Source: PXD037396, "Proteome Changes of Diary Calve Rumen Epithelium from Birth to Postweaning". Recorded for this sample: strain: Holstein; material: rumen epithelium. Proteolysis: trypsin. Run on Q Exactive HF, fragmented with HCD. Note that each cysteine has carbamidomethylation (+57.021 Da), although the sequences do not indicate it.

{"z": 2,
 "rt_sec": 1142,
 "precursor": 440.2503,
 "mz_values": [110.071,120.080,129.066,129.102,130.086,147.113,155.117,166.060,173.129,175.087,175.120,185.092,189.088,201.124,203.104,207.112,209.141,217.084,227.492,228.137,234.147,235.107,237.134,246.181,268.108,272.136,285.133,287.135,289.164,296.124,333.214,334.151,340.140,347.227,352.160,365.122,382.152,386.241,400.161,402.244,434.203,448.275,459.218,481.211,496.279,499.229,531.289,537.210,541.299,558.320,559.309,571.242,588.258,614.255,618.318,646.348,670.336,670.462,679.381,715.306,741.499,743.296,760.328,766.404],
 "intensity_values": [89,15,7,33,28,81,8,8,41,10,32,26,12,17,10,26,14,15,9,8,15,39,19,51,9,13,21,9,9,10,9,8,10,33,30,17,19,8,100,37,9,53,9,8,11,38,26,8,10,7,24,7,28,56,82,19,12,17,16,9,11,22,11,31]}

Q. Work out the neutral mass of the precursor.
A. With 1.00728 as the proton mass, (m/z − 1.00728) × 2 = 878.486 Da.

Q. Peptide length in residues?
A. 8 residues in total.

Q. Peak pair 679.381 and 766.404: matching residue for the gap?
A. The interval measures 87.023 and matches serine (S), residue mass 87.032.

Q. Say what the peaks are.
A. 120.080 is imm(F), 129.102 is y1-H2O, 130.086 is y1-NH3, 147.113 is y1, 173.129 is a2, 201.124 is b2, 234.147 is y2, 333.214 is y3, 646.348 is b6, 679.381 is y6, 766.404 is y7

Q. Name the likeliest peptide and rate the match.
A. LSAQFVSK
Match confidence: 0.99

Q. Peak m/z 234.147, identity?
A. The annotation at m/z 234.147 is y2, which stands for the last 2 residues (SK), charge 1+.

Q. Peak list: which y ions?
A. y1, y2, y3, y6 and y7.